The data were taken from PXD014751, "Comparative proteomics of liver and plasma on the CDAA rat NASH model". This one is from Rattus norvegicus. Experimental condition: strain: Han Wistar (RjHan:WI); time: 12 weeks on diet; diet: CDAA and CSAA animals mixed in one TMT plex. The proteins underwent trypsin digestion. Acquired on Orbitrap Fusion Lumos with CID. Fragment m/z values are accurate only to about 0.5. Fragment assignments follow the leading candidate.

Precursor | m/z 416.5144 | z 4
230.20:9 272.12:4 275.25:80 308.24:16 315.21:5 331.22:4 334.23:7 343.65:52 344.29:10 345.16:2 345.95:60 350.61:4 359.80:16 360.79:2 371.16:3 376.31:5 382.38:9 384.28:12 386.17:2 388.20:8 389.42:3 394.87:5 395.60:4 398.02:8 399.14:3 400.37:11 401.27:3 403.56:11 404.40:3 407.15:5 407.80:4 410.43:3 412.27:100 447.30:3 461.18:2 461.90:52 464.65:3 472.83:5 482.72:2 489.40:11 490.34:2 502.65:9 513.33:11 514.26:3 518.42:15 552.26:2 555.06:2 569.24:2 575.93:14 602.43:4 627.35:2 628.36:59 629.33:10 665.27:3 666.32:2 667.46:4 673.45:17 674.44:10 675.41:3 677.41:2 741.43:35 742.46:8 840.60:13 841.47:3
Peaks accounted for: y2 at 272.12, y4^2 at 343.65, y5^3 at 275.25, y6^2 at 461.90, y6^3 at 308.24, y7^3 at 345.95, y8^2 at 575.93, y8^3 at 384.28, b2 at 400.37, b3 at 513.33, b4 at 628.36, b5 at 741.43, b6 at 840.60, b7^2 at 489.40, b2-H2O at 382.38, b2 13C at 401.27, b3 13C at 514.26, b5 13C at 742.46, b6 13C at 841.47
Sequence: [TMT6plex]-IGLDLVHGK[TMT6plex]PR
Conf.: 0.99
PTMs: a TMT 6/10/11-plex tag on the N-terminus and a TMT 6/10/11-plex tag on K9
Molecular formula: C70[13C]8H133N19[15N]2O18
Calculated mass: 1662.0347 Da
Mass error: -3.7 ppm
Intensity explained: 58%
Bonds covered: 7 of 10
From protein: T-complex protein 1 subunit alpha (Tcp1, P28480)
Precursor neutral mass: 1662.028 Da
Order not fixed by the main ion series: I1-G2, G8-K9, P10-R11